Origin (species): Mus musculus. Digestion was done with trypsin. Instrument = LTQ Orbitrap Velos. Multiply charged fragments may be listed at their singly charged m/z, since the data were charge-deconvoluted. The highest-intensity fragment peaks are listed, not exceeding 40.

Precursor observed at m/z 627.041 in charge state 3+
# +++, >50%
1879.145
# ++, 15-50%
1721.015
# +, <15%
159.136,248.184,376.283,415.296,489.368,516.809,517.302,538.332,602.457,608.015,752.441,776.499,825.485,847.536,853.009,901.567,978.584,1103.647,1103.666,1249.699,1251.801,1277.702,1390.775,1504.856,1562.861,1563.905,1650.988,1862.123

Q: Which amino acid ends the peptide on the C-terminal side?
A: K, that is, lysine.

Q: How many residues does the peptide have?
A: It has 10 residues.

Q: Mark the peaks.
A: 376.283 (y1+), 489.368 (y2+), 516.809 (b5++), 602.457 (y3+), 752.441 (b9++), 776.499 (y4+), 847.536 (y5+), 901.567 (b4+), 978.584 (y6+), 1103.647 (b6+), 1249.699 (a7+), 1277.702 (b7+), 1390.775 (b8+), 1879.145 (parent+)

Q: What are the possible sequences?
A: [TMT6plex]-AK[TMT6plex]QDMAC[Propionamide]LLK[TMT6plex]
P(correct): 99%
Alternative assignments: -

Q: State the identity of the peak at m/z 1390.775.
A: The signal at m/z 1390.775 corresponds to b8+, namely the first 8 residues (AKQDMACL), charge 1+.

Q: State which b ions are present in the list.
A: b4, b5, b6, b7, b8 and b9.

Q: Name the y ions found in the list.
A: y1, y2, y3, y4, y5 and y6.